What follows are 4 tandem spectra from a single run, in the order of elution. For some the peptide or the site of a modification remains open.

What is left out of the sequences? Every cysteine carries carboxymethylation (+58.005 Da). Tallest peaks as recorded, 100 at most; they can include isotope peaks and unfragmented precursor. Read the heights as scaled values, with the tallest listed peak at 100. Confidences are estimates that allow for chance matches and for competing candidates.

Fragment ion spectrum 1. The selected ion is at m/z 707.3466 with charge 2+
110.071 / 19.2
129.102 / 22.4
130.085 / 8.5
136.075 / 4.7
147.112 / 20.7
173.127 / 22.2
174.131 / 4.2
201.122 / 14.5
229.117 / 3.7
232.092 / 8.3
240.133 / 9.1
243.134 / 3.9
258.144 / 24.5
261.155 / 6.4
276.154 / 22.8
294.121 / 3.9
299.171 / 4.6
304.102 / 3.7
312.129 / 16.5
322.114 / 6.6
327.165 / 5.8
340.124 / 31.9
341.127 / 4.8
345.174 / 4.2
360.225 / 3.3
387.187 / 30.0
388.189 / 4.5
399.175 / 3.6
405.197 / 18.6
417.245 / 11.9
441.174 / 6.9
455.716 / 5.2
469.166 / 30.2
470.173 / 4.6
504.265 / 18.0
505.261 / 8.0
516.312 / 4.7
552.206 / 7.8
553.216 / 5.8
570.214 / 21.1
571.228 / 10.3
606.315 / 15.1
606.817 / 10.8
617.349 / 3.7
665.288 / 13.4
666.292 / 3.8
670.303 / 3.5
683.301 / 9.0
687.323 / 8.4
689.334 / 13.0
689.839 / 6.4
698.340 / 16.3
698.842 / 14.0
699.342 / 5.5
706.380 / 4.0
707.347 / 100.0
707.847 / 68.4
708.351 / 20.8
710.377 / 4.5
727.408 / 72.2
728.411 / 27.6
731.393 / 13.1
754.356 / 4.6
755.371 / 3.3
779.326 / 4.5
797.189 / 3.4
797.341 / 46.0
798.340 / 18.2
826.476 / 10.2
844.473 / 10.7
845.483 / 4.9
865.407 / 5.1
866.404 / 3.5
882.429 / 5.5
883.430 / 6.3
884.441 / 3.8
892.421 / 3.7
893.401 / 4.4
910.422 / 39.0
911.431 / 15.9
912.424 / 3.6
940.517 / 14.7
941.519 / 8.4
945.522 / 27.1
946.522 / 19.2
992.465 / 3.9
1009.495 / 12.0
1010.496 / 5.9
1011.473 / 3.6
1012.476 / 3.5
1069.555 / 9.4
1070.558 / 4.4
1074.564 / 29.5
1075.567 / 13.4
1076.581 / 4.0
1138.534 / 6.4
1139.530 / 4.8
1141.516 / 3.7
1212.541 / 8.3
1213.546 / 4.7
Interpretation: [Formyl]-SSHETLNIVEEK
Probability correct: 45%
Lower-ranked matches: S[Formyl]SHETLNIVEEK, probability 20%; SS[Formyl]HETLNIVEEK, probability 20%
The doubt is over which residue is modified.
What each peak is for the leading candidate: 147.112 = y1, 276.154 = y2, 405.197 = y3, 504.265 = y4, 617.349 = y5, 731.393 = y6, 844.473 = y7, 945.522 = y8, 1074.564 = y9, 606.315 = y10(2+), 340.124 = b3, 469.166 = b4, 570.214 = b5, 683.301 = b6, 797.341 = b7, 399.175 = b7(2+), 910.422 = b8, 455.716 = b8(2+), 1009.495 = b9, 1138.534 = b10, 129.102 = y1-H2O, 130.085 = y1-NH3, 258.144 = y2-H2O, 387.187 = y3-H2O, 322.114 = b3-H2O, 552.206 = b5-H2O, 665.288 = b6-H2O, 779.326 = b7-H2O, 892.421 = b8-H2O, 893.401 = b8-NH3, 992.465 = b9-NH3, 312.129 = a3, 441.174 = a4, 882.429 = a8, 698.340 = precursor-H2O(2+), 707.347 = precursor(2+), 201.122 = int(VE-CO), 229.117 = int(VE), 110.071 = imm. H, 341.127 = b3 iso1, 388.189 = y3-H2O iso1, 470.173 = b4 iso1, 606.817 = y10(2+) iso1, 666.292 = b6-H2O iso1, 698.842 = precursor-H2O(2+) iso1, 699.342 = precursor-H2O(2+) iso2, 707.847 = precursor(2+) iso1, 708.351 = precursor(2+) iso2, 798.340 = b7 iso1, 845.483 = y7 iso1, 911.431 = b8 iso1, 946.522 = y8 iso1, 1010.496 = b9 iso1, 1075.567 = y9 iso1, 1139.530 = b10 iso1

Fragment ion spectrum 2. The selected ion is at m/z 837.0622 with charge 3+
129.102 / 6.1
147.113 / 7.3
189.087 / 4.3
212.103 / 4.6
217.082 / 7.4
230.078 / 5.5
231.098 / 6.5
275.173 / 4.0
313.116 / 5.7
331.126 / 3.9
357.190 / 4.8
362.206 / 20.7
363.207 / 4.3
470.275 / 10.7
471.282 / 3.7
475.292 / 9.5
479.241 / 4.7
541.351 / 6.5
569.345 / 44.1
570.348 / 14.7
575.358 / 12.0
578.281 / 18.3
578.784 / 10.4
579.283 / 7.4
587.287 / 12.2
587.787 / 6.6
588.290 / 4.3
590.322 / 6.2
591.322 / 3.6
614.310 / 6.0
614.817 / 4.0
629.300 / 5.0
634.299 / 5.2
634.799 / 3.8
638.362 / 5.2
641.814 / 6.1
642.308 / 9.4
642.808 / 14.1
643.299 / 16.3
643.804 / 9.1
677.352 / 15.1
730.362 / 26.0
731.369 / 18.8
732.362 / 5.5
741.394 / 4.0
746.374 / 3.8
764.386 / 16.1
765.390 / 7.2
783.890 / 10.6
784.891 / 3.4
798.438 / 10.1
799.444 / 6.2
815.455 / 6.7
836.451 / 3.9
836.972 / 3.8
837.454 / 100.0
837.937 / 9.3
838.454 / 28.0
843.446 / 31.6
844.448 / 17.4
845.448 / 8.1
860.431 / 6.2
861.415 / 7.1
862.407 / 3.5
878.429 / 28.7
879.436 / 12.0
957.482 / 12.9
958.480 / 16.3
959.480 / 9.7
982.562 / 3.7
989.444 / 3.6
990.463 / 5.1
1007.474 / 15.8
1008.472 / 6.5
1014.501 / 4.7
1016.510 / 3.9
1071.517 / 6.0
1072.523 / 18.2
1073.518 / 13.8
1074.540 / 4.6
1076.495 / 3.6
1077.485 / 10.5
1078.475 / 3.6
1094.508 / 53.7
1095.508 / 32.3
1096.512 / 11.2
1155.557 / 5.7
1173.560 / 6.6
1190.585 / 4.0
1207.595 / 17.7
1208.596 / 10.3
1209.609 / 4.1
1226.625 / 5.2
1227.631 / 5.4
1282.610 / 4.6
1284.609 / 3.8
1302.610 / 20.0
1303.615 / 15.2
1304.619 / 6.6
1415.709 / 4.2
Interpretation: RAELVCLNN[Deamidated]TEISENSSDLSQK
Probability correct: 60%
Lower-ranked matches: RAELVCLN[Deamidated]NTEISENSSDLSQK, probability 40%
The doubt is over which residue is modified.
What each peak is for the leading candidate: 147.113 = y1, 275.173 = y2, 362.206 = y3, 475.292 = y4, 590.322 = y5, 677.352 = y6, 764.386 = y7, 878.429 = y8, 1007.474 = y9, 1094.508 = y10, 1207.595 = y11, 357.190 = b3, 470.275 = b4, 569.345 = b5, 730.362 = b6, 843.446 = b7, 957.482 = b8, 479.241 = b8(2+), 1072.523 = b9, 1173.560 = b10, 587.287 = b10(2+), 1302.610 = b11, 1415.709 = b12, 129.102 = y1-H2O, 746.374 = y7-H2O, 860.431 = y8-H2O, 861.415 = y8-NH3, 989.444 = y9-H2O, 990.463 = y9-NH3, 1076.495 = y10-H2O, 1077.485 = y10-NH3, 1155.557 = b10-H2O, 578.281 = b10-H2O(2+), 1284.609 = b11-H2O, 642.808 = b11-H2O(2+), 643.299 = b11-NH3(2+), 541.351 = a5, 815.455 = a7, 189.087 = int(N[Deamidated]T-CO), 217.082 = int(N[Deamidated]T), 230.078 = int(NN[Deamidated]), 231.098 = int(TE), 313.116 = int(NN[Deamidated]T-H2O), 331.126 = int(NN[Deamidated]T), 363.207 = y3 iso1, 471.282 = b4 iso1, 570.348 = b5 iso1, 578.784 = b10-H2O(2+) iso1, 579.283 = b10-H2O(2+) iso2, 587.787 = b10(2+) iso1, 588.290 = b10(2+) iso2, 591.322 = y5 iso1, 643.804 = b11-NH3(2+) iso1, 731.369 = b6 iso1, 765.390 = y7 iso1, 844.448 = b7 iso1, 845.448 = b7 iso2, 879.436 = y8 iso1, 1008.472 = y9 iso1, 1073.518 = b9 iso1, 1095.508 = y10 iso1, 1096.512 = y10 iso2, 1208.596 = y11 iso1, 1209.609 = y11 iso2, 1303.615 = b11 iso1, 1304.619 = b11 iso2

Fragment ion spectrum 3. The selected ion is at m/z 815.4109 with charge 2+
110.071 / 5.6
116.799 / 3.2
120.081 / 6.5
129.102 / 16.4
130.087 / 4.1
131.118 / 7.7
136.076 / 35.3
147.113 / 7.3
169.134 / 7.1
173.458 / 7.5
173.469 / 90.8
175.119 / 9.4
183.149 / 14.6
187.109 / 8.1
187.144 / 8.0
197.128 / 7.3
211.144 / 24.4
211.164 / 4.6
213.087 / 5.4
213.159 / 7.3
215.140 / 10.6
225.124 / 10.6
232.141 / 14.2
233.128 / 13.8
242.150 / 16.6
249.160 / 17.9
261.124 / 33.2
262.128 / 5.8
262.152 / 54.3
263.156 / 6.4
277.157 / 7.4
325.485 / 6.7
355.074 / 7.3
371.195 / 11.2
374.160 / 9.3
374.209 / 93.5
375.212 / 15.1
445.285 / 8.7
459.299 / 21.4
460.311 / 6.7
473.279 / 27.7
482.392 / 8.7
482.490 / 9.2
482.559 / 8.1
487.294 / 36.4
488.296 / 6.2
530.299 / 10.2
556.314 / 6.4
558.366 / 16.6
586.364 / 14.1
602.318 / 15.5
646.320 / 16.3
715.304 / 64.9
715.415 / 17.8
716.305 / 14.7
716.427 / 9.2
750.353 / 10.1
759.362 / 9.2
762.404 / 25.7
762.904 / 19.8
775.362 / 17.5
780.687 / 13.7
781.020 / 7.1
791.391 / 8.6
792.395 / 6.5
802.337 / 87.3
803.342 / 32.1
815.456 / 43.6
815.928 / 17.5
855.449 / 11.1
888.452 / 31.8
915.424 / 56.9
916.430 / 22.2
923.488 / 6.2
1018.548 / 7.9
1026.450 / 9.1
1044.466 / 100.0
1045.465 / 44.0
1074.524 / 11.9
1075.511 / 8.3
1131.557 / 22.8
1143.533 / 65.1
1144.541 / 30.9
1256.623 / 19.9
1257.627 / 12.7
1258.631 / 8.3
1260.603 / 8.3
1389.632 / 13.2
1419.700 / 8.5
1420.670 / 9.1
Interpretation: LPYLVELSPD[Dehydrated]GSDSR
Probability correct: 35%
Lower-ranked matches: LPYLVELSPDGSD[Dehydrated]SR, probability 35%; LPYLVELSPDGS[Dehydrated]DSR, probability 20%
The doubt is over which residue is modified.
What each peak is for the leading candidate: 175.119 = y1, 262.152 = y2, 715.304 = y7, 802.337 = y8, 915.424 = y9, 1044.466 = y10, 1143.533 = y11, 1256.623 = y12, 1419.700 = y13, 211.144 = b2, 374.209 = b3, 487.294 = b4, 586.364 = b5, 715.415 = b6, 1026.450 = y10-H2O, 750.353 = y14-NH3(2+), 183.149 = a2, 459.299 = a4, 558.366 = a5, 213.159 = int(LV), 233.128 = int(PY-CO), 249.160 = int(YL-CO), 261.124 = int(PY), 277.157 = int(YL), 473.279 = int(PYLV), 602.318 = int(PYLVE), 136.076 = imm. Y, 262.128 = int(PY) iso1, 263.156 = y2 iso1, 375.212 = b3 iso1, 488.296 = b4 iso1, 716.305 = y7 iso1, 803.342 = y8 iso1, 916.430 = y9 iso1, 1045.465 = y10 iso1, 1144.541 = y11 iso1, 1257.627 = y12 iso1, 1258.631 = y12 iso2

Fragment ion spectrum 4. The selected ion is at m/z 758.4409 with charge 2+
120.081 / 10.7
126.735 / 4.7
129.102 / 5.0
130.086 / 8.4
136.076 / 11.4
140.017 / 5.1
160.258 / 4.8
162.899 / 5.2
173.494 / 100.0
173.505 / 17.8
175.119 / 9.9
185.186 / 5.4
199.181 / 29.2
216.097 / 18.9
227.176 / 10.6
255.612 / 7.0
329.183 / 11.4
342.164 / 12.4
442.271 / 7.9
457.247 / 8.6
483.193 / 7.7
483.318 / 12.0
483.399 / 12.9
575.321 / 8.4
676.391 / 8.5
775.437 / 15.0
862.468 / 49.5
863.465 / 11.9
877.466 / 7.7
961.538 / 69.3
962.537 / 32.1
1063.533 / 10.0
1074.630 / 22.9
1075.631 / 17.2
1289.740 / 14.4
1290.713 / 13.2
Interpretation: LISQIVSSITAS[Formyl]LR
Probability correct: 65%
Lower-ranked matches: LISQIVSSIT[Formyl]ASLR, probability 20%
The doubt is over which residue is modified.
What each peak is for the leading candidate: 175.119 = y1, 575.321 = y5, 775.437 = y7, 862.468 = y8, 961.538 = y9, 1074.630 = y10, 1289.740 = y12, 227.176 = b2, 442.271 = b4, 457.247 = y4-NH3, 199.181 = a2, 216.097 = int(SQ), 329.183 = int(ISQ), 863.465 = y8 iso1, 962.537 = y9 iso1, 1075.631 = y10 iso1

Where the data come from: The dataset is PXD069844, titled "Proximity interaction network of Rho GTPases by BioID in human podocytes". The sample comes from Homo sapiens. Sample details: material: immortalized podocytes, streptavidin pulldown; treatment: BioID bait Rac1; genotype: nucleotide-free mutant. Proteins were cut into peptides with trypsin. Instrument of acquisition: Orbitrap Fusion.